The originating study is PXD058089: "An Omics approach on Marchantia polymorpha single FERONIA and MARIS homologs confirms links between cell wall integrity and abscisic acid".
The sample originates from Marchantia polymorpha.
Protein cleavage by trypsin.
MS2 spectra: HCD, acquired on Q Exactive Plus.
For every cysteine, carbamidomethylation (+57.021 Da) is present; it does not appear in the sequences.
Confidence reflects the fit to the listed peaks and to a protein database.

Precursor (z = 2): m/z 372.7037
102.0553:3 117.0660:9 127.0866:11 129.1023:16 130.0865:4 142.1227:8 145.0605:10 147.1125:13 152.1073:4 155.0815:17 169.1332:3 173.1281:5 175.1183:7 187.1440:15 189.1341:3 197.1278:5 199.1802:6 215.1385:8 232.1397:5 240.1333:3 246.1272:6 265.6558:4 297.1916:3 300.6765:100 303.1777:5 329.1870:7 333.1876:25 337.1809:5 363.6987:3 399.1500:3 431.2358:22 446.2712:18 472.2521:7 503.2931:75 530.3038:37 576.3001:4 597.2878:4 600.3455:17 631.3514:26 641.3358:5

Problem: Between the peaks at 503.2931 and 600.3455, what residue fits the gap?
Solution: Spacing 97.0524 -> proline (P), residue mass 97.0528.

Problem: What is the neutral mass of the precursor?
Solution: In daltons, 743.393, from (m/z − 1.00728) × 2.

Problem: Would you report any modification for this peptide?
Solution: No modification to report.

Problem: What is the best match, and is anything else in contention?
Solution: {"SGPGLTGR": "98%"}

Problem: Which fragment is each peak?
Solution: 117.0660 [a2], 127.0866 [int. GP-28], 145.0605 [b2], 155.0815 [int. GP], 175.1183 [y1], 187.1440 [int. LT-28], 197.1278 [int. LT-18], 215.1385 [int. LT], 232.1397 [y2], 300.6765 [y6^2+], 329.1870 [y7^2+], 333.1876 [y3], 363.6987 [precursor-18^2+], 446.2712 [y4], 503.2931 [y5], 600.3455 [y6]

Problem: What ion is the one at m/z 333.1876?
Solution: At m/z 333.1876 the ion is y3, which denotes the last 3 residues (TGR), charge 1+.

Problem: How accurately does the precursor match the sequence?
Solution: Error +0.3 ppm vs. calculated m/z 372.7036.

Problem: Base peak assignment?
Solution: The peak at m/z 300.6765 is the ion y6^2+, which here means the last 6 residues (PGLTGR), charge 2+.